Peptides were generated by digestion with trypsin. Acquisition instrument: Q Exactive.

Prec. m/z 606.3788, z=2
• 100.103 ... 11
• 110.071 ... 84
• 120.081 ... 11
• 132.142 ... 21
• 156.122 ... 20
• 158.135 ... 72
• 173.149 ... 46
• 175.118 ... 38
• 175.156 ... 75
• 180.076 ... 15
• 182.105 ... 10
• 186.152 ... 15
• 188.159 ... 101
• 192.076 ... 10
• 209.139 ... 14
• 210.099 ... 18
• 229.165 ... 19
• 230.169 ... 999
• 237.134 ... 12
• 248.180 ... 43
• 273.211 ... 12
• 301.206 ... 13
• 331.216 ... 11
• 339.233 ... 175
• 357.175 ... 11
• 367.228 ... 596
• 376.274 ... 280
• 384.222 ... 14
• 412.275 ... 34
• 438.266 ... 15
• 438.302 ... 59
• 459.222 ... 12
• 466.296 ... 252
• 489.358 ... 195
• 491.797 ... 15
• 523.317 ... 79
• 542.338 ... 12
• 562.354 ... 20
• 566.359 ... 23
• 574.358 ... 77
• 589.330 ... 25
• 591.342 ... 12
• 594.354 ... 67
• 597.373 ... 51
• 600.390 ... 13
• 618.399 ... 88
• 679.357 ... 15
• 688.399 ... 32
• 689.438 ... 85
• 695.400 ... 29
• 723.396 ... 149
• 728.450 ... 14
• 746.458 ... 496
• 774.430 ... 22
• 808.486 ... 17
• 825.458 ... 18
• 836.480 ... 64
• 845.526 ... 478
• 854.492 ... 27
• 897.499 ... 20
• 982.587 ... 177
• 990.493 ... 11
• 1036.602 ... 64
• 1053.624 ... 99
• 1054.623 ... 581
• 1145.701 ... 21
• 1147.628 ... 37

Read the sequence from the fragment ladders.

The precursor ion at m/z 606.3788 carries charge 2+, so its neutral mass is 1210.743 Da.

y ions in order from the C-terminus, measured from water plus a proton (19.018):
y1 376.274: +357.256 = K(+229.16)
y2 489.358: +113.084 = L/I
y3 618.399: +129.041 = E
y4 689.438: +71.039 = A
y5 746.458: +57.020 = G
y6 845.526: +99.068 = V
Last y -> MH+ (whole peptide): 366.22 = H with the terminal +229.16

The b ions, taken from the N-terminus, build up from a proton (1.007):
b1 367.228: +366.221 = H with the terminal +229.16
b2 466.296: +99.068 = V
b3 523.317: +57.021 = G
b4 594.354: +71.037 = A
b5 723.396: +129.042 = E
b6 836.480: +113.084 = L/I
Delta mass, final b ion to full peptide (MH+ minus water): 357.26 = K(+229.16)

The peptide assignment is [+229.1629]-HVGAELK[+229.1629], for which the calculated mass is 1210.744 Da. The mass differences alone cannot distinguish L from I.

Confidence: 0.99
Assigned peaks:
m/z 230.169: intact tag
m/z 367.228: b1
m/z 746.458: y5
m/z 845.526: y6
m/z 376.274: y1
m/z 466.296: b2
m/z 489.358: y2
m/z 339.233: a1
m/z 723.396: b5
m/z 618.399: y3
m/z 689.438: y4
m/z 110.071: H immonium
m/z 523.317: b3
m/z 594.354: b4
m/z 836.480: b6
m/z 438.302: a2
m/z 597.373: precursor-H2O²⁺
m/z 695.400: a5
m/z 566.359: a4
m/z 808.486: a6
m/z 728.450: y5-H2O
m/z 600.390: y3-H2O
m/z 357.175: internal VGAE